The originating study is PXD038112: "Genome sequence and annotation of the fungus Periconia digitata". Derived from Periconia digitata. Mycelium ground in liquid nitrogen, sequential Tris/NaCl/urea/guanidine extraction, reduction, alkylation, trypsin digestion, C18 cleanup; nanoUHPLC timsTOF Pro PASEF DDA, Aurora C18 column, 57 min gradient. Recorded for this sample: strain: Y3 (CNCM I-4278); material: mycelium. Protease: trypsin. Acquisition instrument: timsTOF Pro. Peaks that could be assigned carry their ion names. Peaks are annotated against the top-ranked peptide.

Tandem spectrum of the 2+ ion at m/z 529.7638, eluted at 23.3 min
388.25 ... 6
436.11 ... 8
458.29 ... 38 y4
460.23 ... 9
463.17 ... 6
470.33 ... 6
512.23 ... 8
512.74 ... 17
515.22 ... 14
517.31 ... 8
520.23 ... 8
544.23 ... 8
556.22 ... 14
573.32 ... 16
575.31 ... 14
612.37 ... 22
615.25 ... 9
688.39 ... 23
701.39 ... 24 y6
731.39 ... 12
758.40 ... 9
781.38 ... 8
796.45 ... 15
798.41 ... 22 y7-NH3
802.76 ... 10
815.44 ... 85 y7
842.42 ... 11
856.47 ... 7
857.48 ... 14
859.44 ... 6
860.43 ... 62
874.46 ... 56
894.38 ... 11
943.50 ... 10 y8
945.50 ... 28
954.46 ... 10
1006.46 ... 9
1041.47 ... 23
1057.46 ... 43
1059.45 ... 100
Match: DQNGWPLTK
Assignment confidence: very high
Modifications: none | Chemical formula: C47H71N13O15 | Precursor mass error: -5.9 ppm | Matched intensity: 22% | Backbone bonds with an ion: 4 of 8 | Protein match: Beta-lactamase-related domain-containing protein (PDIGIT_LOCUS13960, A0A9W4XU56) | Taxon: Periconia digitata | Stretches of unproven order: G4-W5, P6-K9